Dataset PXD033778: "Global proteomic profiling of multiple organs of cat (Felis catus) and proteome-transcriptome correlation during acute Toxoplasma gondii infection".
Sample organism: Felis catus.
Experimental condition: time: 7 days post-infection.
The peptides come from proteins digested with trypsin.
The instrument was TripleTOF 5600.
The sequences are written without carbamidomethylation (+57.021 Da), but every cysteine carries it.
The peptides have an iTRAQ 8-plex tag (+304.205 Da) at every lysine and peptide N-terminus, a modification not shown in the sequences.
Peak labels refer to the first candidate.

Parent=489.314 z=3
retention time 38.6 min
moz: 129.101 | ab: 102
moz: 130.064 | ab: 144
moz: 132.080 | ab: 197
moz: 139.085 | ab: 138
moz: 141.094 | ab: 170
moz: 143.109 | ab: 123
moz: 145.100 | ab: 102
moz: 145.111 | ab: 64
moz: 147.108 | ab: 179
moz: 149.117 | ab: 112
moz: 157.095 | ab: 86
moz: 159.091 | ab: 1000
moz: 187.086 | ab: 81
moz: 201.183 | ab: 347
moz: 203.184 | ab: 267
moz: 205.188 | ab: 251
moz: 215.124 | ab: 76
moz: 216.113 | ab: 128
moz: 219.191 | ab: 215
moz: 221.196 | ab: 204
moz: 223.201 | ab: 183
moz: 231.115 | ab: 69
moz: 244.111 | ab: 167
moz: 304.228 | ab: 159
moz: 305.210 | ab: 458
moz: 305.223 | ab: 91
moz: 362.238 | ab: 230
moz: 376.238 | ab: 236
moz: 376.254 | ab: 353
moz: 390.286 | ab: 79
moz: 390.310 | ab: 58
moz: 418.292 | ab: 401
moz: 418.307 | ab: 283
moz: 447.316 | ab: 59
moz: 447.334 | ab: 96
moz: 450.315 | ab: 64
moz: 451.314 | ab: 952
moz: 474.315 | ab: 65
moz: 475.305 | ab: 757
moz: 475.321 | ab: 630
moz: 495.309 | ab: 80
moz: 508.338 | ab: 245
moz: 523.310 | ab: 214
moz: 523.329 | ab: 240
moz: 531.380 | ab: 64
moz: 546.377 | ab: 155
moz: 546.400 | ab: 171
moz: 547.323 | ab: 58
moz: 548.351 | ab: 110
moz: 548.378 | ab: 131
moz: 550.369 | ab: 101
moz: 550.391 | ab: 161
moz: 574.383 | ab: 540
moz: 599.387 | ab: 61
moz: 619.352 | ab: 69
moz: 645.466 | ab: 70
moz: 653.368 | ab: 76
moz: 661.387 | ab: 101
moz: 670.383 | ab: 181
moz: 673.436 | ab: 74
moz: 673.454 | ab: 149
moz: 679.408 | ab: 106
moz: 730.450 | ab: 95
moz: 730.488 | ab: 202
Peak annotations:
* 451.314 = y1+ +K
* 550.391 = y2+ +V
* 418.292 = b1+ +I
* 475.321 = b2+ +G
* 574.383 = b3+ +V
* 673.454 = b4+ +V
* 730.488 = b5+ +G
* 447.316 = a2+
* 546.400 = a3+
* 159.091 = Imm-W
* 305.210 = intact tag
Possible identities:
1) IGVVGWVK (very high, 99%)
Modifications: only the fixed ones; Chemical formula: C56[13C]14H116N16[15N]2O15; Calculated monoisotopic mass: 1464.9278 Da; Matched intensity: 37%; Protein: Acylphosphatase (ACYP2, A0ABI7VQR1); Measured neutral mass: 1464.920 Da